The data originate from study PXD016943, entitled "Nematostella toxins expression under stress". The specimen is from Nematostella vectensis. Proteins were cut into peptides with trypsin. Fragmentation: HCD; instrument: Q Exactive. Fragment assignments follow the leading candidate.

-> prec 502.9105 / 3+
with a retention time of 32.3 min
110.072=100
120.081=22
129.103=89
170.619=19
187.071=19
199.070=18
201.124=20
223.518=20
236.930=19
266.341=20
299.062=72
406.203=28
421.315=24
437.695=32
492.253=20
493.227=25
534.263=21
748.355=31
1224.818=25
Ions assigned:
406.20  y4
534.26  y5 +Q
748.36  y7 +DV
187.07  b2 +DA
437.70  b8^2+
110.07  immonium H
Interpretation: DAHNALHDVQSSGR (0.90)
Mass error: +8.3 ppm
Intensity explained: 37%
Cleavages seen: 5 of 13
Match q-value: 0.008
Protein's organism: Nematostella vectensis
Residues whose order the peaks leave open: D1-A2, H3-H7, S11-R14